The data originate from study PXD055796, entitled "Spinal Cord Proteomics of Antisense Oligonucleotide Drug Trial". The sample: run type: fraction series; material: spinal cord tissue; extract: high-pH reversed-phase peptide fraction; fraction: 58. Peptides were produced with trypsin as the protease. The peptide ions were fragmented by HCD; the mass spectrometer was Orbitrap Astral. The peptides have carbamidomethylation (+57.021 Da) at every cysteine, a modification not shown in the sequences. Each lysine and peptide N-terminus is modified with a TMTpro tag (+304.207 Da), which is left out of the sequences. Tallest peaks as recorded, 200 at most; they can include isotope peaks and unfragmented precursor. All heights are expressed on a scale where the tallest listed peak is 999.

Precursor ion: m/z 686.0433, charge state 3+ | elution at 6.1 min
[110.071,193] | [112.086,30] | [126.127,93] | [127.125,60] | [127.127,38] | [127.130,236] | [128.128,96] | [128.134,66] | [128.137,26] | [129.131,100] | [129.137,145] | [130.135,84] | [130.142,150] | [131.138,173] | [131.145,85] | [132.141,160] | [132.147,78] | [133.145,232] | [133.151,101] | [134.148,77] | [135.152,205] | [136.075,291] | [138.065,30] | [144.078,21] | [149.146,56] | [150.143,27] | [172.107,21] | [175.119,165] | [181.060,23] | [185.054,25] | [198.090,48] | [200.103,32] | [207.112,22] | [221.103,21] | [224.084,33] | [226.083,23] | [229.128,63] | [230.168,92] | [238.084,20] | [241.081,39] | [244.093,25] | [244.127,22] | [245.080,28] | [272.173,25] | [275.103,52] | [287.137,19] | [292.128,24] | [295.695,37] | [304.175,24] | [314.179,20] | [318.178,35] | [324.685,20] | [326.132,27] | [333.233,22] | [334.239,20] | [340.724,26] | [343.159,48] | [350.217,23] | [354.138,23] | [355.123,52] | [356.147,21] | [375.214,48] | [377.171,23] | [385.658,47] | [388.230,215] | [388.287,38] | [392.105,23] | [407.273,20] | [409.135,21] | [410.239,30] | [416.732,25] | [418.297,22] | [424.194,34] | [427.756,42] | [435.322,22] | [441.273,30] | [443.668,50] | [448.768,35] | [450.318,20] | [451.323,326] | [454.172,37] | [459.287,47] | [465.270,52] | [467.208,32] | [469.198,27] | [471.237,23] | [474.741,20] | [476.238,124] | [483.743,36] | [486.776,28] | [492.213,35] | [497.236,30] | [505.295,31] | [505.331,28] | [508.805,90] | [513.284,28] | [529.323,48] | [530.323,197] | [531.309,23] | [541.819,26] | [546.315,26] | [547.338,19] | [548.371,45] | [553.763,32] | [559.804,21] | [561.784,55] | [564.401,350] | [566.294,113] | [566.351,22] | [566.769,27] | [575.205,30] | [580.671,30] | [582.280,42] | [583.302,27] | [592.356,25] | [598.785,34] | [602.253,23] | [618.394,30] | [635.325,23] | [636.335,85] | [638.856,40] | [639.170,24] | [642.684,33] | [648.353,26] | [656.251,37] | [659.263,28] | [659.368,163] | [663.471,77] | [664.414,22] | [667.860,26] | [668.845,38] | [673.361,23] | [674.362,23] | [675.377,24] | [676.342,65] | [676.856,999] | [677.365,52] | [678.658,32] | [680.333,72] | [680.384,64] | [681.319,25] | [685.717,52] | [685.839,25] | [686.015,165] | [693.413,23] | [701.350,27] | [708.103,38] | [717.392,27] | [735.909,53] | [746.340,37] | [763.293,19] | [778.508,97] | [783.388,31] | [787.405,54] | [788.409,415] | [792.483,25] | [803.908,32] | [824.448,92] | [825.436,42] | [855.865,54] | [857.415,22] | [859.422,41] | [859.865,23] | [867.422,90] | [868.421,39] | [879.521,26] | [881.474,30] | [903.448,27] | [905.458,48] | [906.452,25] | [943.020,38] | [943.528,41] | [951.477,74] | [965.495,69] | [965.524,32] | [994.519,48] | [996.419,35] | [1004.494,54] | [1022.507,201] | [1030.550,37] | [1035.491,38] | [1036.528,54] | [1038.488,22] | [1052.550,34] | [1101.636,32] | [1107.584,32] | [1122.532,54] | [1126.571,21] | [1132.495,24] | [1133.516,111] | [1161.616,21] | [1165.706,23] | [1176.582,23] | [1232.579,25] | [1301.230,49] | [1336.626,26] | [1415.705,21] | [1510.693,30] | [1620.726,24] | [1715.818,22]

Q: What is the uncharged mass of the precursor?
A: 2055.108 Da = 3 × (m/z − 1.00728).

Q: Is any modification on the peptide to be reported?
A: Negative.

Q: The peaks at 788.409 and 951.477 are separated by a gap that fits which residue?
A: The separation is 163.068, consistent with tyrosine (Y) at residue mass 163.063.

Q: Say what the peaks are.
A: y1 +K (451.323), y2 +L (564.401), y3 +V (663.471), y4 +D (778.508), b2 +PG (459.287), b3 +A (530.323), b4 +E (659.368), b5 +E (788.409), b6 +Y (951.477), b7 +A (1022.507), y6-H2O 2+ (508.805), b2-H2O (441.273), b7-H2O (1004.494), a7 (994.519), internal QDV (343.159), immonium Y (136.075), reporter (126.127), reporter (127.125), reporter (127.127), reporter (127.130), reporter (128.128), reporter (128.134), reporter (128.137), reporter (129.131), reporter (129.137), reporter (130.135), reporter (130.142), reporter (131.138), reporter (131.145), reporter (132.141), reporter (132.147), reporter (133.145), reporter (133.151), reporter (134.148), reporter (135.152)

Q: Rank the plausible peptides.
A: PGAEEYAQQDVLK
Confidence: confident, 99%

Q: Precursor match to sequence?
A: We calculate m/z 686.0451, so the error is -2.6 ppm.

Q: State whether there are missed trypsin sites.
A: No site was missed.